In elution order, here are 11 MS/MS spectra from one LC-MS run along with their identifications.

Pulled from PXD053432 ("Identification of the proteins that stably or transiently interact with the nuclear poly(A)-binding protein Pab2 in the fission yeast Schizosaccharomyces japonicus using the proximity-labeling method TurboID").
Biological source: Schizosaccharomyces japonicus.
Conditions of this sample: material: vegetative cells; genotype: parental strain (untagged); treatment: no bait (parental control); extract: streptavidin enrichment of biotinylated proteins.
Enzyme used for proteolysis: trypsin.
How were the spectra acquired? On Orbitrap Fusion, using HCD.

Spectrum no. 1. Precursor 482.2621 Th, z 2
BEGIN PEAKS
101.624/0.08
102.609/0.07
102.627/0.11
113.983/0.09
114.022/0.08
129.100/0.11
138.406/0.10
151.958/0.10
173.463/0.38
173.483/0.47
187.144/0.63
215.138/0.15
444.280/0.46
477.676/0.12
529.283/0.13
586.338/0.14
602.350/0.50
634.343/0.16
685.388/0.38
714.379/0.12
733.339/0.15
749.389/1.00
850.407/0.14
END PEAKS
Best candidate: TLM(+15.99)SAPLSK
How sure: high, 90%
Competing matches: none
Modified residues: oxidation on M3; Elemental formula: C41H74N10O14S; Theoretical neutral mass: 962.5107 Da; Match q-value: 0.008; Organism: Schizosaccharomyces japonicus; Order taken from the database: T1-L2, S4-A5, P6-K9
Fragment ions: y4 = 444.280, y6 = 602.350, y7 = 749.389, b2 = 215.138, y7-64 = 685.388, a2 = 187.144

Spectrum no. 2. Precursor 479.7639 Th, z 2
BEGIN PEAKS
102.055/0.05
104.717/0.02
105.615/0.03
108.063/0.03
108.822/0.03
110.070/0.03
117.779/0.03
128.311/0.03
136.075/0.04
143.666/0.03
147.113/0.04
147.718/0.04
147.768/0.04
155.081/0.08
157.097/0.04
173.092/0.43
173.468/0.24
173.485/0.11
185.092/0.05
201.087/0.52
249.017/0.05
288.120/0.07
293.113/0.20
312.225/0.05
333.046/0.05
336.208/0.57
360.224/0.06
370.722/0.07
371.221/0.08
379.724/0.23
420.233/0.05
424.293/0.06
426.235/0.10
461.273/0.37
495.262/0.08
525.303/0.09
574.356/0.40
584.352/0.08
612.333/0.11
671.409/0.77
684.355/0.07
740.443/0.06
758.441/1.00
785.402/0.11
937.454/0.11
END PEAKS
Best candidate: AESPITNVK
How sure: very high, 99%
Competing matches: none
Modified residues: none; Elemental formula: C41H71N11O15; Theoretical neutral mass: 957.5131 Da; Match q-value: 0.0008; Organism: Schizosaccharomyces japonicus; Order taken from the database: A1-E2, N7-V8
Fragment ions: y1 = 147.113, y3 = 360.224, y4 = 461.273, y5 = 574.356, y6 = 671.409, y6^2+ = 336.208, y7 = 758.441, y7^2+ = 379.724, b2 = 201.087, b3 = 288.120, y7-18^2+ = 370.722, a2 = 173.092, internal SP-28 = 157.097, internal SP = 185.092, internal PITN = 426.235, internal PITNV = 525.303, Imm-E = 102.055

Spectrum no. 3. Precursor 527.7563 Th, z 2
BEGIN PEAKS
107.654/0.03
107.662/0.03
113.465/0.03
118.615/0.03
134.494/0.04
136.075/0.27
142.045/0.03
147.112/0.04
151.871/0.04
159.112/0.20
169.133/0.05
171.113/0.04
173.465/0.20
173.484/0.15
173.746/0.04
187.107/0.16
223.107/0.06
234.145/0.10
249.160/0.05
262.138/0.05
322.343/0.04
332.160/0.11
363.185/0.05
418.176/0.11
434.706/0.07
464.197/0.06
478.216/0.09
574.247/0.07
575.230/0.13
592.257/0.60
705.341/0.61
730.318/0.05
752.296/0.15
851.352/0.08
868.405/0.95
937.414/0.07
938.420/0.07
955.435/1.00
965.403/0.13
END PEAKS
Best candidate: VSYLNDESK
How sure: very high, 99%
Competing matches: none
Modified residues: none; Elemental formula: C45H71N11O18; Theoretical neutral mass: 1053.4979 Da; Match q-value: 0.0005; Organism: Schizosaccharomyces japonicus; Order taken from the database: none
Fragment ions: y1 = 147.112, y2 = 234.145, y3 = 363.185, y4 = 478.216, y5 = 592.257, y6 = 705.341, y7 = 868.405, y7^2+ = 434.706, y8 = 955.435, b2 = 187.107, y5-18 = 574.247, y5-17 = 575.230, b3-18 = 332.160, a2 = 159.112, Imm-Y = 136.075
Probable second peptide in the scan: VASC(+57.02)PVNVC(+57.02)QSDDK, 3+, precursor 526.90. Ions: b2 = 171.113, y2 = 262.138, b4 = 418.176, y4 = 464.197, y7 = 851.352, y8 = 965.403

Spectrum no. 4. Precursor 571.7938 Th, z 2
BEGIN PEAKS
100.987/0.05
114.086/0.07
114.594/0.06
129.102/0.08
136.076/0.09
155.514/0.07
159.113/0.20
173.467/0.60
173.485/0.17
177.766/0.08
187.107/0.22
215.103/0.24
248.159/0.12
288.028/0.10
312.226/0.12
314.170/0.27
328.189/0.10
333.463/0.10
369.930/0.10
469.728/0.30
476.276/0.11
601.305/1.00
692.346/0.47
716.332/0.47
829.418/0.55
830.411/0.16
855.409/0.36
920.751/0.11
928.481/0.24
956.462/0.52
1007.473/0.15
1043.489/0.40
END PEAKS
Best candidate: DVVIDPQSNR
How sure: high, 90%
Competing matches: none
Modified residues: none; Elemental formula: C47H79N15O18; Theoretical neutral mass: 1141.5728 Da; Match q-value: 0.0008; Organism: Schizosaccharomyces japonicus; Order taken from the database: D1-V2, P6-R10
Fragment ions: y5 = 601.305, y6 = 716.332, y7 = 829.418, y8 = 928.481, b2 = 215.103, b3 = 314.170, a2 = 187.107, internal VVI = 312.226, internal VID = 328.189

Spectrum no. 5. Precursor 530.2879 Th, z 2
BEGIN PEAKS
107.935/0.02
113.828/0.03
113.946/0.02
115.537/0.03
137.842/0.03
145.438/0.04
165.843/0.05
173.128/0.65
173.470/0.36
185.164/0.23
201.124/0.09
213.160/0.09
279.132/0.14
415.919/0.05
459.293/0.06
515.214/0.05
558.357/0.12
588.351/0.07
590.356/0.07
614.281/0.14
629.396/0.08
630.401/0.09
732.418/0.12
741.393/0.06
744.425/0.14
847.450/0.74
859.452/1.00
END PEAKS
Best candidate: SIDDAVNVVK
How sure: very high, 99%
Competing matches: none
Modified residues: none; Elemental formula: C45H78N12O17; Theoretical neutral mass: 1058.5608 Da; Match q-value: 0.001; Organism: Schizosaccharomyces japonicus; Order taken from the database: S1-I2, N7-K10
Fragment ions: y4 = 459.293, y5 = 558.357, y6 = 629.396, y7 = 744.425, y8 = 859.452, b2 = 201.124, a2 = 173.128

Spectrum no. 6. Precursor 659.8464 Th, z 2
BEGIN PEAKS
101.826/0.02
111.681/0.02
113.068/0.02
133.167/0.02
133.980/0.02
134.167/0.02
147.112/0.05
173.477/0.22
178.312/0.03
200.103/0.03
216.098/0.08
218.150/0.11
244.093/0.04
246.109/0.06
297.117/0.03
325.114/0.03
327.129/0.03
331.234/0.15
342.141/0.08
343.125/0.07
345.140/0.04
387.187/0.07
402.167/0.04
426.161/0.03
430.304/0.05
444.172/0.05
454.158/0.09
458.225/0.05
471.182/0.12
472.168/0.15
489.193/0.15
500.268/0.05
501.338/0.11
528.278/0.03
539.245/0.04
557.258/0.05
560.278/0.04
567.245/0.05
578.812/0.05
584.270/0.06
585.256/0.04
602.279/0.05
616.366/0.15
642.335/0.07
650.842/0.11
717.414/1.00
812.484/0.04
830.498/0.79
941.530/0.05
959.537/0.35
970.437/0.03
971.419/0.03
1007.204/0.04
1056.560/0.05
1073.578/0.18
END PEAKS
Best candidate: SGTNEITDAVIAK
How sure: very high, 99%
Competing matches: none
Modified residues: none; Elemental formula: C55H95N15O22; Theoretical neutral mass: 1317.6776 Da; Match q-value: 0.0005; Organism: Schizosaccharomyces japonicus; Order taken from the database: S1-T3
Fragment ions: y1 = 147.112, y2 = 218.150, y3 = 331.234, y4 = 430.304, y5 = 501.338, y6 = 616.366, y7 = 717.414, y8 = 830.498, y9 = 959.537, y10 = 1073.578, b3 = 246.109, b5 = 489.193, b6 = 602.279, y8-18 = 812.484, y9-18 = 941.530, y10-17 = 1056.560, y11-18^2+ = 578.812, b4-18 = 342.141, b4-17 = 343.125, b5-18 = 471.182, b5-17 = 472.168, b6-18 = 584.270, b6-17 = 585.256, b10-18 = 970.437, b10-17 = 971.419, precursor-18^2+ = 650.842, internal TN = 216.098, internal NE = 244.093, internal TNE-18 = 327.129, internal TNE = 345.140, internal TDAV = 387.187, internal TNEI = 458.225

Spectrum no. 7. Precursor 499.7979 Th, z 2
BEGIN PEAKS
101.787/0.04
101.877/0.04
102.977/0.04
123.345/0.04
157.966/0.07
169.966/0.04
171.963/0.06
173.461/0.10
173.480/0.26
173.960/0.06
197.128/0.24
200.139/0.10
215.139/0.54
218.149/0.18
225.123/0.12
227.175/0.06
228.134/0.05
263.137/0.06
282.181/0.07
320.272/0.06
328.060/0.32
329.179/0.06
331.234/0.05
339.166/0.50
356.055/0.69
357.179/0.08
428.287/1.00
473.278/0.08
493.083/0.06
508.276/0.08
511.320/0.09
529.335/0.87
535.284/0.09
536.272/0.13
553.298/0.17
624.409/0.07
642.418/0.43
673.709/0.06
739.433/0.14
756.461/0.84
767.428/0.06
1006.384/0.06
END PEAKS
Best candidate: ELNLTPIAK
How sure: very high, 99%
Competing matches: none
Modified residues: none; Elemental formula: C45H79N11O14; Theoretical neutral mass: 997.5808 Da; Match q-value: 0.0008; Organism: Schizosaccharomyces japonicus; Order taken from the database: E1-L2, A8-K9
Fragment ions: y2 = 218.149, y3 = 331.234, y4 = 428.287, y5 = 529.335, y6 = 642.418, y7 = 756.461, b3 = 357.179, y2-18 = 200.139, y5-18 = 511.320, y6-18 = 624.409, y7-17 = 739.433, b2-18 = 225.123, b3-18 = 339.166, b5-18 = 553.298, a2 = 215.139, a3 = 329.179, internal LN = 228.134, internal PIA = 282.181

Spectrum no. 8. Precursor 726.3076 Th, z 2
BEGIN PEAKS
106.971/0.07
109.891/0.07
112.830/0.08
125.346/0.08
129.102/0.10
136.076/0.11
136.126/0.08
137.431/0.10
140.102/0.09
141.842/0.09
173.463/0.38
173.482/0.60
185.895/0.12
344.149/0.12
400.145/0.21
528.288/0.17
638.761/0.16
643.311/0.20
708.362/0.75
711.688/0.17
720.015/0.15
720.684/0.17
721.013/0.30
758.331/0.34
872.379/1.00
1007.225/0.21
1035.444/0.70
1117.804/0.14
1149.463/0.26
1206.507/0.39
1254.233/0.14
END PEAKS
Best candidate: ASSGNYNDDSFFK
How sure: very high, 99%
Competing matches: none
Modified residues: none; Elemental formula: C63H86N16O24; Theoretical neutral mass: 1450.6001 Da; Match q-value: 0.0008; Organism: Schizosaccharomyces japonicus; Order taken from the database: A1-S3, G4-N5, S10-K13
Fragment ions: y4 = 528.288, y5 = 643.311, y6 = 758.331, y7 = 872.379, y8 = 1035.444, y10 = 1206.507, y1-18 = 129.102, y11-17^2+ = 638.761, b5-17 = 400.145, Imm-Y = 136.076

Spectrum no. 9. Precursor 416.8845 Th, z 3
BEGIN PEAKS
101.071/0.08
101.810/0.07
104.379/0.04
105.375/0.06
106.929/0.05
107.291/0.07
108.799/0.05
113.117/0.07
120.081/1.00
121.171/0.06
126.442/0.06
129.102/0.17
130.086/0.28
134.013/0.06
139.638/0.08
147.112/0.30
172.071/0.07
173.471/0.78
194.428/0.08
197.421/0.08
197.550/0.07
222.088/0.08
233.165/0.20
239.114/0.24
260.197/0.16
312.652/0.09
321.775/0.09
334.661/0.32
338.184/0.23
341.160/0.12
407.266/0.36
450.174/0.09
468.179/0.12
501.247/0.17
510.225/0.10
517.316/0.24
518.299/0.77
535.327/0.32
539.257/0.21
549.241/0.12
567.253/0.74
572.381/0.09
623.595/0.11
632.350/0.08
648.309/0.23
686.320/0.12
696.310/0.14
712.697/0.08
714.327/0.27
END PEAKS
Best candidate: THVGDGFQFLK
How sure: very high, 99%
Competing matches: none
Modified residues: none; Elemental formula: C58H85N15O16; Theoretical neutral mass: 1247.6299 Da; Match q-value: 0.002; Organism: Schizosaccharomyces japonicus; Order taken from the database: T1-H2, G4-D5
Fragment ions: y1 = 147.112, y2 = 260.197, y3 = 407.266, y4 = 535.327, b2 = 239.114, b3 = 338.184, b5 = 510.225, b6 = 567.253, b7 = 714.327, y1-18 = 129.102, y1-17 = 130.086, y4-18 = 517.316, y4-17 = 518.299, b6-18 = 549.241, b7-18 = 696.310, a6 = 539.257, Imm-Q = 101.071, Imm-F = 120.081

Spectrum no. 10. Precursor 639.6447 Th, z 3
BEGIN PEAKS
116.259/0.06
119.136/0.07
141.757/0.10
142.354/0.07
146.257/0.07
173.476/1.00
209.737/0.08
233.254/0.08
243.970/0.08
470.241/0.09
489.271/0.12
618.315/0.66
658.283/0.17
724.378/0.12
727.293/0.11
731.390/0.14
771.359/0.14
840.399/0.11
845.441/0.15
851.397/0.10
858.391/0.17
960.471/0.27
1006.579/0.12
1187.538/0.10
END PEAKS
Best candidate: GFGHVC(+57.02)ISVDNIEAAAEK
How sure: high, 90%
Competing matches: none
Modified residues: carbamidomethylation on C6; Elemental formula: C82H129N23O28S; Theoretical neutral mass: 1915.9098 Da; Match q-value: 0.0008; Organism: Schizosaccharomyces japonicus; Order taken from the database: G1-C6, A14-K18
Fragment ions: y5 = 489.271, y6 = 618.315, y7 = 731.390, y8 = 845.441, y9 = 960.471, b6 = 658.283, b7 = 771.359, b8 = 858.391, b8-18 = 840.399, b9-18^2+ = 470.241

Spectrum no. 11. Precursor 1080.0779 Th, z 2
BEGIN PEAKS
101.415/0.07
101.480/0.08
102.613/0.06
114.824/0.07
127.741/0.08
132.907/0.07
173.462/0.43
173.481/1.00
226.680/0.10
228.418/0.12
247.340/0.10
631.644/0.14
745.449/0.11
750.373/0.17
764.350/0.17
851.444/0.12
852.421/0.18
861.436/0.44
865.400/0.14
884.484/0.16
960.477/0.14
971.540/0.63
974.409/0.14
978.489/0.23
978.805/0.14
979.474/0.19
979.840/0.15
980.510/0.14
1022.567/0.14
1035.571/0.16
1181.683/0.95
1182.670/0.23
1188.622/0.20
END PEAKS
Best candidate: DIYKDETLPIPEGVTVEIK
How sure: high, 90%
Competing matches: none
Modified residues: none; Elemental formula: C98H159N21O33; Theoretical neutral mass: 2158.1409 Da; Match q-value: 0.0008; Organism: Schizosaccharomyces japonicus; Order taken from the database: I2-Y3, K4-E6, P9-I10, P11-E12, G13-K19
Fragment ions: y7 = 745.449, y9 = 971.540, y11 = 1181.683, y16^2+ = 884.484, y18^2+ = 1022.567, b6 = 764.350, b7 = 865.400, b8 = 978.489, b10 = 1188.622, b8-18 = 960.477